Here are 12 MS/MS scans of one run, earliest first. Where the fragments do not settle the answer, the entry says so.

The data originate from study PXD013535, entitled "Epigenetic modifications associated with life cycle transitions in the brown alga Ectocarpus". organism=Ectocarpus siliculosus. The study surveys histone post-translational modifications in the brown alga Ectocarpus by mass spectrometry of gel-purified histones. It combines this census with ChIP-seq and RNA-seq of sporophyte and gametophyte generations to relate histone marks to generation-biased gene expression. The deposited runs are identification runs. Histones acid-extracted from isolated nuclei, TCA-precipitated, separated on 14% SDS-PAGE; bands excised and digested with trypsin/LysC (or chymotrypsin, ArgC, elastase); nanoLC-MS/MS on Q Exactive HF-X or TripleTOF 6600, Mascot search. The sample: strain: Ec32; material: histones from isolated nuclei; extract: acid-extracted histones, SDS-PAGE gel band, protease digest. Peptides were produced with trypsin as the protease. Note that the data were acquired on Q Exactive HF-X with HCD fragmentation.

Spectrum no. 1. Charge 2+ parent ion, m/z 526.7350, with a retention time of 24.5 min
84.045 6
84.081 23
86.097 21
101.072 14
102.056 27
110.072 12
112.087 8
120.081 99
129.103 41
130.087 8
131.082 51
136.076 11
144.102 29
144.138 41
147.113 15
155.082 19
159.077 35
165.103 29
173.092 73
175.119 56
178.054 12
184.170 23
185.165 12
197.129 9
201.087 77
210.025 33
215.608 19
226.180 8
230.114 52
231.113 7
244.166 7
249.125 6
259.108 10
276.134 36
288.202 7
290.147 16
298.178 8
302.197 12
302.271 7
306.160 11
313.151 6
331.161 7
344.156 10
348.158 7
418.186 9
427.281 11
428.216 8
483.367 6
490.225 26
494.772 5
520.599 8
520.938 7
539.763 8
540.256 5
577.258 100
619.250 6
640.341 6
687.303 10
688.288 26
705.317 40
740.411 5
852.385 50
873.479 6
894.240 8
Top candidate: AEFQSAEDR (99%)
Precursor mass error: -1.5 ppm
Cleavages seen: 6 of 8
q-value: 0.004
Organism: Ectocarpus siliculosus
Precursor neutral mass: 1051.455 Da
Identified fragments:
| m/z | ion |
|---|---|
| 175.119 | y1 |
| 290.147 | y2 |
| 490.225 | y4 |
| 577.258 | y5 |
| 705.317 | y6 |
| 852.385 | y7 |
| 201.087 | b2 |
| 348.158 | b3 |
| 687.303 | y6-H2O |
| 688.288 | y6-NH3 |
| 344.156 | y6-H2O^2 |
| 418.186 | y7-NH3^2 |
| 173.092 | a2 |
| 131.082 | int(SA-CO) |
| 159.077 | int(SA) |
| 276.134 | int(FQ) |
| 84.045 | imm E-H2O |
| 101.072 | imm Q |
| 102.056 | imm E |
| 112.087 | imm R-NH3 |
| 120.081 | imm F |

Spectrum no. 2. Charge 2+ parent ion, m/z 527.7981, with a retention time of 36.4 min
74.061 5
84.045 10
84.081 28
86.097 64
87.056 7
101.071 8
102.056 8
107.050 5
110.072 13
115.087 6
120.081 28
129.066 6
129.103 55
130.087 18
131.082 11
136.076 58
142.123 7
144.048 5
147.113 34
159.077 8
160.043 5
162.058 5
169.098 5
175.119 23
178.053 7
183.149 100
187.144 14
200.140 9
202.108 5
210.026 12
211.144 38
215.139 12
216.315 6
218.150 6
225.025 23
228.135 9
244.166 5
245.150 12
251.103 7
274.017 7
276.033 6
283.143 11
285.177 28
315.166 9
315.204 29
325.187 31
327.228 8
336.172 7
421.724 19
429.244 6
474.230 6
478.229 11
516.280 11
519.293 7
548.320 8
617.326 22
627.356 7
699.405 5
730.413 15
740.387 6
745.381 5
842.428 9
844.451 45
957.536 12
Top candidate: PLNLTSNPAK (99%)
Precursor mass error: -0.2 ppm
Cleavages seen: 9 of 9
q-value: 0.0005
Organism: Ectocarpus siliculosus
Precursor neutral mass: 1053.582 Da
Identified fragments:
| m/z | ion |
|---|---|
| 147.113 | y1 |
| 218.150 | y2 |
| 315.204 | y3 |
| 429.244 | y4 |
| 516.280 | y5 |
| 617.326 | y6 |
| 730.413 | y7 |
| 844.451 | y8 |
| 957.536 | y9 |
| 211.144 | b2 |
| 325.187 | b3 |
| 740.387 | b7 |
| 129.103 | y1-H2O |
| 130.087 | y1-NH3 |
| 200.140 | y2-H2O |
| 183.149 | a2 |
| 169.098 | int(PA) |
| 187.144 | int(LT-CO) |
| 215.139 | int(LT) |
| 228.135 | int(LN) |
| 74.061 | imm T |
| 84.081 | imm K-NH3 |
| 86.097 | imm L/I |
| 87.056 | imm N |

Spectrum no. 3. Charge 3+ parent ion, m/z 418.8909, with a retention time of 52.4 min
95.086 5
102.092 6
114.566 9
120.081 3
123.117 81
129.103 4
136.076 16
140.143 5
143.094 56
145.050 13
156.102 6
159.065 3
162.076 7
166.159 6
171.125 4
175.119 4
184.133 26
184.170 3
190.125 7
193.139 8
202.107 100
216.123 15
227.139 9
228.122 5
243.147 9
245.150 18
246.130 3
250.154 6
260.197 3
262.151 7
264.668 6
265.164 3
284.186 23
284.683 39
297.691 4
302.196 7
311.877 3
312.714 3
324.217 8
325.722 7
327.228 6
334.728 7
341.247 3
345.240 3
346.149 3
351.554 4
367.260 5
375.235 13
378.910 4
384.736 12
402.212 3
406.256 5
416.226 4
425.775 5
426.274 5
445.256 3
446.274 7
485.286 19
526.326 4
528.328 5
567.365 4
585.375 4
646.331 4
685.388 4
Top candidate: NFRLDYALSR (75%) or another sequence or form (25%)
Precursor neutral mass: 1253.651 Da
Identified fragments:
| m/z | ion |
|---|---|
| 175.119 | y1 |
| 262.151 | y2 |
| 375.235 | y3 |
| 446.274 | y4 |
| 646.331 | b5 |
| 120.081 | imm F |
| 136.076 | imm Y |

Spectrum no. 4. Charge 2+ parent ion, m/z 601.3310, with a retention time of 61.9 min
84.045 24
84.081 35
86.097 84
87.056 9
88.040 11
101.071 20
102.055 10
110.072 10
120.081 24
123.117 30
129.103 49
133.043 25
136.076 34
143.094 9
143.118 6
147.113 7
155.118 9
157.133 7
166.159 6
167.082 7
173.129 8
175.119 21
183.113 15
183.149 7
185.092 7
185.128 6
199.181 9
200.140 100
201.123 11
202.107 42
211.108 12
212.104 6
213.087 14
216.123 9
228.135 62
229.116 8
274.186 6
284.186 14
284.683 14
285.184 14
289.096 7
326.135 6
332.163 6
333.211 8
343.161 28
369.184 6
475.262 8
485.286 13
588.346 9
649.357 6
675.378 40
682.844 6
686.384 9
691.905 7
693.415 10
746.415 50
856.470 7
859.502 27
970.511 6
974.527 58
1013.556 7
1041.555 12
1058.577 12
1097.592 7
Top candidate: NLDLASLNSVR (99%)
Precursor mass error: +1.0 ppm
Cleavages seen: 8 of 10
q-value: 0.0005
Organism: Ectocarpus siliculosus
Precursor neutral mass: 1200.647 Da
Identified fragments:
| m/z | ion |
|---|---|
| 175.119 | y1 |
| 274.186 | y2 |
| 475.262 | y4 |
| 588.346 | y5 |
| 675.378 | y6 |
| 746.415 | y7 |
| 859.502 | y8 |
| 974.527 | y9 |
| 228.135 | b2 |
| 343.161 | b3 |
| 211.108 | b2-NH3 |
| 326.135 | b3-NH3 |
| 87.056 | a1 |
| 200.140 | a2 |
| 157.133 | int(LA-CO) |
| 173.129 | int(SL-CO) |
| 183.113 | int(SL-H2O) |
| 185.128 | int(LA) |
| 201.123 | int(SL) |
| 229.116 | int(LD) |
| 86.097 | imm L/I |
| 88.040 | imm D |

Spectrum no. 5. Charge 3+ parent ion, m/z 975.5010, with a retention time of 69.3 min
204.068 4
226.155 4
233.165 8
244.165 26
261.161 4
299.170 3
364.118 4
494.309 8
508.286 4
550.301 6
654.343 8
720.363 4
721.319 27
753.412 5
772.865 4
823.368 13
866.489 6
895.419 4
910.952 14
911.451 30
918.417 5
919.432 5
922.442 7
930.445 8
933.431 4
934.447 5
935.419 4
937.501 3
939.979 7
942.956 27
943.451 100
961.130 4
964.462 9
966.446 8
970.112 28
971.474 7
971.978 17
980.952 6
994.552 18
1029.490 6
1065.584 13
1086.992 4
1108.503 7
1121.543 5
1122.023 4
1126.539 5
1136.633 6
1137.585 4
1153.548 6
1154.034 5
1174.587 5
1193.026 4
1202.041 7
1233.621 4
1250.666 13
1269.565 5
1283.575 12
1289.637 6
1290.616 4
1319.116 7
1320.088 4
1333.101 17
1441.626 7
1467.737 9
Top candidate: ANIC[Carbamidomethyl]PHLGTPLDQGSINAAGALVC[Carbamidomethyl]PLHK (90%)
Precursor mass error: +0.5 ppm
Cleavages seen: 12 of 27
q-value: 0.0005
Organism: Ectocarpus siliculosus
Precursor neutral mass: 2923.481 Da
Identified fragments:
| m/z | ion |
|---|---|
| 494.309 | y4 |
| 654.343 | y5 |
| 753.412 | y6 |
| 866.489 | y7 |
| 994.552 | y9 |
| 1065.584 | y10 |
| 1136.633 | y11 |
| 1250.666 | y12 |
| 299.170 | b3 |
| 964.462 | b9 |
| 1174.587 | b11 |
| 1289.637 | b12 |
| 930.445 | b18^2 |
| 1233.621 | y12-NH3 |
| 772.865 | b15-NH3^2 |

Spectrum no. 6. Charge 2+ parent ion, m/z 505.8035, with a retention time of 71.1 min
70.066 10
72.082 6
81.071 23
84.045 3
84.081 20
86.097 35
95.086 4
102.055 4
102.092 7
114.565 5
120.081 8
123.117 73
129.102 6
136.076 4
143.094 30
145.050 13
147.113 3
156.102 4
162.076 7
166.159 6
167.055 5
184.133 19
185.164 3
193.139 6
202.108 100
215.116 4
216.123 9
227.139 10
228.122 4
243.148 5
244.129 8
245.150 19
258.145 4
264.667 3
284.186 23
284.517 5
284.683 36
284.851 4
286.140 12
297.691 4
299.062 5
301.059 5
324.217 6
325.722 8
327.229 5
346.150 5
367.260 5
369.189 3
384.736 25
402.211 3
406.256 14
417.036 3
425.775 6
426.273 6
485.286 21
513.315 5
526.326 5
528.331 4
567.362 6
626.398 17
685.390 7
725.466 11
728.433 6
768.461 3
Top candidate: DGLVIRLPQ (50%) or another sequence or form (50%)
Precursor neutral mass: 1009.592 Da
Identified fragments:
| m/z | ion |
|---|---|
| 244.129 | y2 |
| 513.315 | y4 |
| 626.398 | y5 |
| 725.466 | y6 |
| 286.140 | b3 |
| 258.145 | a3 |
| 70.066 | imm P |
| 72.082 | imm V |
| 84.045 | imm Q-NH3 |
| 86.097 | imm L/I |

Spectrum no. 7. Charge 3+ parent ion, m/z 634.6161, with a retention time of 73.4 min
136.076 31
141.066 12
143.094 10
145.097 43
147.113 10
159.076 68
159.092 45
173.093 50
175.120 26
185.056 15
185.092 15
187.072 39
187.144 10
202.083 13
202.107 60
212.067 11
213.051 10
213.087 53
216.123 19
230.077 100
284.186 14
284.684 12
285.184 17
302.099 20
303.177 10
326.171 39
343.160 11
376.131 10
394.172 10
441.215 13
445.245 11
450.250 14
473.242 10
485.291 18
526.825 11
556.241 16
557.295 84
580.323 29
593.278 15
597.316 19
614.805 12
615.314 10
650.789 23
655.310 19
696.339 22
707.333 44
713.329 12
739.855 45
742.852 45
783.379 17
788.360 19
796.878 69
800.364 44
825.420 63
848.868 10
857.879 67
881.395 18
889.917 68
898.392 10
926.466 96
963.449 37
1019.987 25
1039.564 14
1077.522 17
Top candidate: DADDAIDRMDGEFFAGR at M+1 (90%)
Cleavages seen: 11 of 16
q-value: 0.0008
Organism: Ectocarpus siliculosus
Precursor neutral mass: 1900.826 Da (M+1 peak)
Identified fragments:
| m/z | ion |
|---|---|
| 175.120 | y1 |
| 303.177 | y3 |
| 450.250 | y4 |
| 597.316 | y5 |
| 783.379 | y7 |
| 593.278 | y10^2 |
| 650.789 | y11^2 |
| 707.333 | y12^2 |
| 742.852 | y13^2 |
| 800.364 | y14^2 |
| 857.879 | y15^2 |
| 187.072 | b2 |
| 302.099 | b3 |
| 848.868 | y15-H2O^2 |
| 159.076 | a2 |

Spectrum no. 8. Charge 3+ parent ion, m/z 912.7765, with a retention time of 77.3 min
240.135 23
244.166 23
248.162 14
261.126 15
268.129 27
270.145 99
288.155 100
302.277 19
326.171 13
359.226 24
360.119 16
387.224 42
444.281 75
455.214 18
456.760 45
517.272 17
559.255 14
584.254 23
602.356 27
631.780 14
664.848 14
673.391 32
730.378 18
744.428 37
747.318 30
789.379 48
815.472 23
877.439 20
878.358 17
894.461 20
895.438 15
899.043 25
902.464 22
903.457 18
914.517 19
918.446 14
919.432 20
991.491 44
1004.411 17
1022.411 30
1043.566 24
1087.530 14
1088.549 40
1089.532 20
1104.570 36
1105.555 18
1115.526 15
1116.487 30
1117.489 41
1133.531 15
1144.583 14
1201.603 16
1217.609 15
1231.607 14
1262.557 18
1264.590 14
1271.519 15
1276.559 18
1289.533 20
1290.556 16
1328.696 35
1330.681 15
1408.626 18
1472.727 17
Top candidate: SSLVPLDEEYMGSPSTMPAAASAPVTK (99%)
Precursor mass error: +1.6 ppm
Cleavages seen: 14 of 26
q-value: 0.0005
Organism: Ectocarpus siliculosus
Precursor neutral mass: 2735.308 Da
Identified fragments:
| m/z | ion |
|---|---|
| 248.162 | y2 |
| 444.281 | y4 |
| 602.356 | y6 |
| 673.391 | y7 |
| 744.428 | y8 |
| 815.472 | y9 |
| 456.760 | y10^2 |
| 1043.566 | y11 |
| 1144.583 | y12 |
| 1328.696 | y14 |
| 664.848 | y14^2 |
| 1472.727 | y16 |
| 288.155 | b3 |
| 387.224 | b4 |
| 1133.531 | b10 |
| 1264.590 | b11 |
| 1408.626 | b13 |
| 270.145 | b3-H2O |
| 1115.526 | b10-H2O |
| 359.226 | a4 |
| 240.135 | int(PAA) |
| 326.171 | int(PLD) |
| 455.214 | int(PLDE) |
| 584.254 | int(PLDEE) |
| 747.318 | int(PLDEEY) |

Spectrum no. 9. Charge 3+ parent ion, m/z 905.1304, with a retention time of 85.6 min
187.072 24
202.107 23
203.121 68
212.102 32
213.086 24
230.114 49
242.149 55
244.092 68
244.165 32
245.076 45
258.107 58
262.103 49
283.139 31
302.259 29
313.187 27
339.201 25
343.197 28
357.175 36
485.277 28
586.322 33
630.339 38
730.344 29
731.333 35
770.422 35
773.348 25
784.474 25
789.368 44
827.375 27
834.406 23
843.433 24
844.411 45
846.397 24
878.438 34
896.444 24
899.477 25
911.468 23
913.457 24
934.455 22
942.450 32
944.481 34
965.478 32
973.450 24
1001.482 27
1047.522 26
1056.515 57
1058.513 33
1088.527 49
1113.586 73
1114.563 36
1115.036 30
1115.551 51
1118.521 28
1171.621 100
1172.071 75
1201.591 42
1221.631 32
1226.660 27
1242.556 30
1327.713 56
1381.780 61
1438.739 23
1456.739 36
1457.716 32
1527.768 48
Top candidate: ALQTALDACDALAETIDVDNGPQLKK (90%)
Precursor mass error: +2.0 ppm
Cleavages seen: 11 of 25
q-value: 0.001
Organism: Ectocarpus siliculosus
Precursor neutral mass: 2712.369 Da
Identified fragments:
| m/z | ion |
|---|---|
| 784.474 | y7 |
| 899.477 | y8 |
| 1113.586 | y10 |
| 1226.660 | y11 |
| 1327.713 | y12 |
| 1456.739 | y13 |
| 1527.768 | y14 |
| 965.478 | y18^2 |
| 1058.513 | y20^2 |
| 1115.036 | y21^2 |
| 313.187 | b3 |
| 485.277 | b5 |
| 1438.739 | y13-H2O |

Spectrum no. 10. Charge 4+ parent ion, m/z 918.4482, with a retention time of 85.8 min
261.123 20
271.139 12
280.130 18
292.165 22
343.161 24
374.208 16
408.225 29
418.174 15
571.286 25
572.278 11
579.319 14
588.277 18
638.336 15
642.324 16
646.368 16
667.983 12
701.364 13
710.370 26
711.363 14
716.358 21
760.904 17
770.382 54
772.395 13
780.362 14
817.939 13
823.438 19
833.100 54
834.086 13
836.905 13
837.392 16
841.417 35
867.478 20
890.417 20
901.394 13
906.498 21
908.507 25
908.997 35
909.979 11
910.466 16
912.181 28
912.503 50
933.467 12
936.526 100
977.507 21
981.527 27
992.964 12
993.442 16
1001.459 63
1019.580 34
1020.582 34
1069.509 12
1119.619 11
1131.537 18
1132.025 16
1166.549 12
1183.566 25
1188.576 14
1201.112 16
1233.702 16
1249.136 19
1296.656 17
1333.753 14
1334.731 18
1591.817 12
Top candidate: AAQM[Oxidation]GILAMM[Dioxidation]VHEQLSNQPYIINDLAGAAYKFN (55%) or AAQM[Oxidation]GILAM[Dioxidation]MVHEQLSNQPYIINDLAGAAYKFN (30%) or another sequence or form (15%)
Positional isomers that this scan does not fully resolve.
Organism: Ectocarpus siliculosus
Precursor neutral mass: 3669.764 Da
Identified fragments (best match):
| m/z | ion |
|---|---|
| 280.130 | y2 |
| 408.225 | y3 |
| 571.286 | y4 |
| 642.324 | y5 |
| 770.382 | y7 |
| 841.417 | y8 |
| 1183.566 | y11 |
| 1296.656 | y12 |
| 271.139 | b3 |
| 418.174 | b4 |
| 588.277 | b6 |
| 701.364 | b7 |
| 772.395 | b8 |
| 780.362 | b14^2 |
| 836.905 | b15^2 |
| 1001.459 | b18^2 |
| 1166.549 | y11-NH3 |
| 343.161 | int(IND) |
| 374.208 | int(PYI) |
| 716.358 | int(PYIIND) |

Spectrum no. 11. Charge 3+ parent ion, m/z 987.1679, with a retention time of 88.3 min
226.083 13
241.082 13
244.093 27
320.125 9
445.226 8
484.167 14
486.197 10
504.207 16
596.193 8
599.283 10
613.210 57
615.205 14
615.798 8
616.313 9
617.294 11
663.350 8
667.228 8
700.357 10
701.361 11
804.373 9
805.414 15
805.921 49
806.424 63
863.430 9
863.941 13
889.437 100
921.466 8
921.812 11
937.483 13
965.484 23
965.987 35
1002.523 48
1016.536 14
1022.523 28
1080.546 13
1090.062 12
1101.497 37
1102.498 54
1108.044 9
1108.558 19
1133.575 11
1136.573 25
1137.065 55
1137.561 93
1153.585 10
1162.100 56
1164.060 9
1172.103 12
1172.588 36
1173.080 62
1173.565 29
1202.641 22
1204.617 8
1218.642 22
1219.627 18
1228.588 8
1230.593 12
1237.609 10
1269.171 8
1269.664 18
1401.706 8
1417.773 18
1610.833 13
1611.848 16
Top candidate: GDFTTLGSFGTLDEVSKTVLPEASGVSSR at M+2 (90%)
Cleavages seen: 13 of 28
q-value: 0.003
Organism: Ectocarpus siliculosus
Precursor neutral mass: 2958.482 Da (M+2 peak)
Identified fragments:
| m/z | ion |
|---|---|
| 663.350 | y7 |
| 889.437 | y9 |
| 445.226 | y9^2 |
| 1002.523 | y10 |
| 1202.641 | y12 |
| 1417.773 | y14 |
| 937.483 | y18^2 |
| 1016.536 | y20^2 |
| 1090.062 | y21^2 |
| 1133.575 | y22^2 |
| 1162.100 | y23^2 |
| 1218.642 | y24^2 |
| 1269.171 | y25^2 |
| 320.125 | b3 |
| 1153.585 | y23-NH3^2 |
| 504.207 | b5-H2O |
| 617.294 | b6-H2O |
| 1269.664 | y25^2+i |

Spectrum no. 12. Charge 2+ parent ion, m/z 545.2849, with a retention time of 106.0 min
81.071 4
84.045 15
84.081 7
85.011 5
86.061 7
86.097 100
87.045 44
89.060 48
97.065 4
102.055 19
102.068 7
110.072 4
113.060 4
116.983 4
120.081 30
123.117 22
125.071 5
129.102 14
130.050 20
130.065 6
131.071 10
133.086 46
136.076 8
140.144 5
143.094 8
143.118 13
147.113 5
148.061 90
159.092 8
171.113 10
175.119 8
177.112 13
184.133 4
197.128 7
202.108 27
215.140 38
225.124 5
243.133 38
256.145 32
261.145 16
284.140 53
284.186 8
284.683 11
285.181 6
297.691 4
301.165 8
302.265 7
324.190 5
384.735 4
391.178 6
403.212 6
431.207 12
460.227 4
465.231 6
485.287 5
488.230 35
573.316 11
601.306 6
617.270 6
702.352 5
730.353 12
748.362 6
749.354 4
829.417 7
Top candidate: ELVPWFGIE (95%)
Precursor mass error: +0.9 ppm
Cleavages seen: 5 of 8
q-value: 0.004
Precursor neutral mass: 1088.555 Da
Identified fragments:
| m/z | ion |
|---|---|
| 148.061 | y1 |
| 261.145 | y2 |
| 465.231 | y4 |
| 748.362 | y6 |
| 243.133 | b2 |
| 829.417 | b7 |
| 130.050 | y1-H2O |
| 730.353 | y6-H2O |
| 225.124 | b2-H2O |
| 324.190 | b3-H2O |
| 102.055 | a1 |
| 215.140 | a2 |
| 143.118 | int(GI-CO) |
| 171.113 | int(GI) |
| 197.128 | int(VP) |
| 256.145 | int(PW-CO) |
| 284.140 | int(PW) |
| 391.178 | int(WFG) |
| 431.207 | int(PWF) |
| 488.230 | int(PWFG) |
| 84.045 | imm E-H2O |
| 86.097 | imm L/I |
| 120.081 | imm F |
| 159.092 | imm W |